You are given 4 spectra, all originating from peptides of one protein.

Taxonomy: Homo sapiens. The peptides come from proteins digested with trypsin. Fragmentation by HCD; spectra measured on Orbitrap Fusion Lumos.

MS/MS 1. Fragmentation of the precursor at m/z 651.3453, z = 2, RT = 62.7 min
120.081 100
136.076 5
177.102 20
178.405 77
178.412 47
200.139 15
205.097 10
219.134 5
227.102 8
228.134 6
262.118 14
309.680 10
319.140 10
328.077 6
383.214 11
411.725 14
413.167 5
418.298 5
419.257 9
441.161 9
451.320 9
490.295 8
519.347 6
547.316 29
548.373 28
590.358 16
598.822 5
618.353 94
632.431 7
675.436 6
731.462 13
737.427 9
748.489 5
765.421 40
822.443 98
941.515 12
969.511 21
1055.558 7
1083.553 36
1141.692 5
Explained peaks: immonium F at 120.081, int FG-CO at 177.102, int NI-CO at 200.139, int FG at 205.097, y2 at 219.134, int NI at 228.134, int FN at 262.118, int GFN at 319.140, b1 at 419.257, b2 at 490.295, b3 at 547.316, a4 at 590.358, b4 at 618.353, a5 at 737.427, b5 at 765.421, b6 at 822.443, a7 at 941.515, b7 at 969.511, a8 at 1055.558, b8 at 1083.553
Suggested sequence: (tmtpro)-NAGAFGFNIS
Certainty: secure, 99%
Could also be: none

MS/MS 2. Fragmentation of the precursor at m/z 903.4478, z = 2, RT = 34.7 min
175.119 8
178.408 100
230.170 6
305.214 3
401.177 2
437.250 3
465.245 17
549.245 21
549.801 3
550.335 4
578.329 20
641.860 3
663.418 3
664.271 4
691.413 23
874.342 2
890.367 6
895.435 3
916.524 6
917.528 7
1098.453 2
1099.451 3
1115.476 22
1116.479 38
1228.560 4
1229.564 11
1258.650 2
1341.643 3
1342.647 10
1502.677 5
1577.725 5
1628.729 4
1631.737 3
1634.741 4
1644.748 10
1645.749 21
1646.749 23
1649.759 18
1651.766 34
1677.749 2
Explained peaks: y1 at 175.119, cleaved tag at 305.214, y3-NH3 at 401.177, a1 at 437.250, b1 at 465.245, y4 at 549.245, a2 at 550.335, b2 at 578.329, a3 at 663.418, y5 at 664.271, b3 at 691.413, y7 at 890.367, b5 at 916.524, b5+i at 917.528, y9-NH3 at 1098.453, y9 at 1115.476, y10 at 1228.560, y11 at 1341.643
Suggested sequence: (tmtpro)-C(cam)ILPQPEDMNER
Certainty: secure, 99%
Could also be: none

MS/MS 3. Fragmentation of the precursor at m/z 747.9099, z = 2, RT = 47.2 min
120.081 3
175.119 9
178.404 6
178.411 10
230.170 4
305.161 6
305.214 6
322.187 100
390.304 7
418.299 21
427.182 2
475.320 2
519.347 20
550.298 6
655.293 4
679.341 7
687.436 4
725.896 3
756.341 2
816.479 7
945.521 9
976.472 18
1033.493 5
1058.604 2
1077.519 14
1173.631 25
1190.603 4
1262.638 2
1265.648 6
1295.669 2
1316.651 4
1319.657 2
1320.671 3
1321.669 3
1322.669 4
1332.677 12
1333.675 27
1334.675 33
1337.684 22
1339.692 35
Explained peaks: immonium F at 120.081, y1 at 175.119, y2-NH3 at 305.161, cleaved tag at 305.214, y2 at 322.187, a1 at 390.304, b1 at 418.299, int PAEE at 427.182, b2 at 519.347, y4 at 550.298, int PAEELD at 655.293, y5 at 679.341, b4 at 687.436, b5 at 816.479, b6 at 945.521, y8 at 976.472, b7 at 1058.604, y9 at 1077.519, b8 at 1173.631
Suggested sequence: (tmtpro)-ITPAEELDFR
Certainty: secure, 99%
Could also be: none

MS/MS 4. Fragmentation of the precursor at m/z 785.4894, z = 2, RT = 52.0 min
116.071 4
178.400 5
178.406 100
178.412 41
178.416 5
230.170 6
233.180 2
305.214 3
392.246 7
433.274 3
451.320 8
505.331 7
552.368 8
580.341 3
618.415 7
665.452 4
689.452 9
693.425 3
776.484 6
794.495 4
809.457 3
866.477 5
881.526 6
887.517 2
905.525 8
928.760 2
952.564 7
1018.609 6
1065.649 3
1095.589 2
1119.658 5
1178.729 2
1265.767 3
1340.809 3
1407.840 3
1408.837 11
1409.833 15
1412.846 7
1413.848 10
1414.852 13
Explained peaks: cleaved tag at 305.214, b1 at 392.246, y1 at 451.320, b2 at 505.331, y2 at 552.368, b3 at 618.415, y3 at 665.452, b4 at 689.452, b5 at 776.484, y4 at 794.495, y5 at 881.526, b6-H2O at 887.517, b6 at 905.525, y6 at 952.564, b7 at 1018.609, y7 at 1065.649, b8 at 1119.658, y8 at 1178.729
Suggested sequence: (tmtpro)-SLLASELTK(tmtpro)
Certainty: secure, 99%
Could also be: none

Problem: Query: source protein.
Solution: Protein diaphanous homolog 1 (DIAPH1, O60610).

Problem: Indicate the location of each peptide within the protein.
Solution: CILPQPEDMNER (267-278), ITPAEELDFR (322-331), NAGAFGFNIS (993-1002), SLLASELTK (1231-1239).

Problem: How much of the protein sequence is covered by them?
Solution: 3% of the protein: 41 of 1272 residues.